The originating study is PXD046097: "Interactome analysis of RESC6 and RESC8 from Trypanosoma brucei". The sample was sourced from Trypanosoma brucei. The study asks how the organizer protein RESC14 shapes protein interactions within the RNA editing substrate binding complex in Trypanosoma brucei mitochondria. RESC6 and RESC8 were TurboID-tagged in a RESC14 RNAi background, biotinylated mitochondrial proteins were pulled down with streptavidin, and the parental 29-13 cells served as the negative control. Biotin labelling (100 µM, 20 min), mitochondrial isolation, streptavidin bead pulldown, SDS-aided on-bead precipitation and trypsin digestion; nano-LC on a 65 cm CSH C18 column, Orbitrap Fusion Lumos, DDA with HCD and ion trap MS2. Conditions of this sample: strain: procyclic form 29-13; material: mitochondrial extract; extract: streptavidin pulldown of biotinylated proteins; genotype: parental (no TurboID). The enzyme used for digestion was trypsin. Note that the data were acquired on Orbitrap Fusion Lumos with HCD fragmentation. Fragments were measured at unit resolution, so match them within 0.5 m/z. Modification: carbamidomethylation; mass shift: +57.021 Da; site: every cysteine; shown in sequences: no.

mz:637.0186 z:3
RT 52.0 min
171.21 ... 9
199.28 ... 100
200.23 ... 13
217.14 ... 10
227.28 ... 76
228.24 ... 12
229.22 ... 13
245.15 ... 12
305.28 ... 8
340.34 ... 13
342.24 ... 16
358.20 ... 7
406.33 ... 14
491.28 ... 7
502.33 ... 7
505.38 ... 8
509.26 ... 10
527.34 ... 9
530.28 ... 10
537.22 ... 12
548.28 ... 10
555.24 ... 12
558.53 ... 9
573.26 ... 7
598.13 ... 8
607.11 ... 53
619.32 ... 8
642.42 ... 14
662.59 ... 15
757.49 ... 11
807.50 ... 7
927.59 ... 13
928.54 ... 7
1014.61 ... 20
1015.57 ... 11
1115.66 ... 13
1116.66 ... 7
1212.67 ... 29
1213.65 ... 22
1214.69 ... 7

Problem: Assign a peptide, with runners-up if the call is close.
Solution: ILLLDEPTSGLDHVTSAK
Probability: 0.99

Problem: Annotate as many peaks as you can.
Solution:
| m/z | ion |
|---|---|
| 199.28 | a2 |
| 227.28 | b2 |
| 305.28 | y3 |
| 340.34 | b3 |
| 406.33 | y4 |
| 505.38 | y5 |
| 558.53 | y11²⁺ |
| 598.13 | y12-H2O²⁺ |
| 607.11 | y12²⁺ |
| 642.42 | y6 |
| 662.59 | y13-H2O²⁺ |
| 757.49 | y7 |
| 927.59 | y9 |
| 928.54 | y9 isotope |
| 1014.61 | y10 |
| 1015.57 | y10 isotope |
| 1115.66 | y11 |
| 1116.66 | y11 isotope |
| 1212.67 | y12 |
| 1213.65 | y12 isotope |

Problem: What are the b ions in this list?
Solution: b2 and b3.